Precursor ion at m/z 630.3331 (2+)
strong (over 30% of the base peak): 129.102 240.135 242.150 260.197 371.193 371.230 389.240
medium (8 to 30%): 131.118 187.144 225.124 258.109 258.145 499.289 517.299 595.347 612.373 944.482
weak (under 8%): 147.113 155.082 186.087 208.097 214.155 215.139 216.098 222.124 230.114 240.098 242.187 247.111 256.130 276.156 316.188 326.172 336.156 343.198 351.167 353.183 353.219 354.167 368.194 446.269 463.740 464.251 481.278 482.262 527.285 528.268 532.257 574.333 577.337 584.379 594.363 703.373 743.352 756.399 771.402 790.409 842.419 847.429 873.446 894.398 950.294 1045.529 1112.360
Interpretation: TITPGSEQVRAT [90%]
Chemical formula: C52H90N16O20
Monoisotopic mass: 1258.6517 Da
Intensity explained: 9%
Backbone bonds with an ion: 7 of 11
Cleavage: one end was not made by the enzyme
Residues the ladder does not order: T1-I2, V9-T12
Fragment annotation: 446.269 [y4], 574.333 [y5], 703.373 [y6], 790.409 [y7], 847.429 [y8], 944.482 [y9], 1045.529 [y10], 215.139 [b2], 316.188 [b3], 463.740 [y9-H2O^2], 187.144 [a2]

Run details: This sample is of Caenorhabditis elegans origin. Sample details: strain: syp-4::ha(ie29); gfp::cosa-1(meIs8); genotype: HA-tagged SYP-4, GFP-tagged COSA-1; material: meiotic nuclei from germline; time: young adult (48 hours after L1); medium: peptone-enriched nematode growth medium with E. coli OP50; treatment: bait: anti-HA antibody (SYP-4::HA); extract: anti-HA immunoprecipitation, in-gel digestion. Protein digestion was performed with chymotrypsin.